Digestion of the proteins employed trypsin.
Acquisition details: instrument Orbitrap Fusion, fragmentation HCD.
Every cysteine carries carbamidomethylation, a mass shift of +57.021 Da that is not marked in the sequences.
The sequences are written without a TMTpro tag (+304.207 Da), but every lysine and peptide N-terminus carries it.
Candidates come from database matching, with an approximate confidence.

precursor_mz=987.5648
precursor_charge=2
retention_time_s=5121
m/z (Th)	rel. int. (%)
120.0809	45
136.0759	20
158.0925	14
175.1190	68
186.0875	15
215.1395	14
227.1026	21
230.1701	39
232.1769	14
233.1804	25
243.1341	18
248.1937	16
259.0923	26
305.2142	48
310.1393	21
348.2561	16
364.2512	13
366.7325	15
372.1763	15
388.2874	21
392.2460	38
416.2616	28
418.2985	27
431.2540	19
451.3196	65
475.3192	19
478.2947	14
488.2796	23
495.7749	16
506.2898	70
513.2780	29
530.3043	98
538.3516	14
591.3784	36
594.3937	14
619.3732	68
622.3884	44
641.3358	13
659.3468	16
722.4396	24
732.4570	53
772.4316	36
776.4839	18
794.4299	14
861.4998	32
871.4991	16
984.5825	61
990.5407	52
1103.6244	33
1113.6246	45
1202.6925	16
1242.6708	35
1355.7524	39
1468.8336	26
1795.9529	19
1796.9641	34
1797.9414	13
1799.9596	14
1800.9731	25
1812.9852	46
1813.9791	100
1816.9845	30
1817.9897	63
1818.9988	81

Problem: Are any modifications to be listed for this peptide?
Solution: Negative.

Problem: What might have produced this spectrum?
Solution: SNLLEELVLENAGLR
Probability: 0.99

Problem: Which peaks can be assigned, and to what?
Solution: 158.0925 (y1-NH3); 175.1190 (y1); 186.0875 (NA internal); 215.1395 (LE-CO internal); 243.1341 (LE internal); 259.0923 (EE internal); 305.2142 (tag ion); 364.2512 (a1); 372.1763 (LEE internal); 392.2460 (b1); 416.2616 (y4); 478.2947 (a2); 488.2796 (b2-H2O); 506.2898 (b2); 513.2780 (y5-NH3); 530.3043 (y5); 591.3784 (a3); 619.3732 (b3); 641.3358 (y6-H2O); 659.3468 (y6); 732.4570 (b4); 772.4316 (y7); 861.4998 (b5); 871.4991 (y8); 984.5825 (y9); 990.5407 (b6); 1103.6244 (b7); 1113.6246 (y10); 1202.6925 (b8); 1242.6708 (y11); 1355.7524 (y12); 1468.8336 (y13)

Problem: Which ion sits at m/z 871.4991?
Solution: The peak at m/z 871.4991 belongs to y8, i.e. the last 8 residues (VLENAGLR), charge 1+.

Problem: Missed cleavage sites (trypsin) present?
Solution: None present.

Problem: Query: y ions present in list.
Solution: y1, y4, y5, y6, y7, y8, y9, y10, y11, y12 and y13.

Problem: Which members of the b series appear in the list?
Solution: b1, b2, b3, b4, b5, b6, b7 and b8.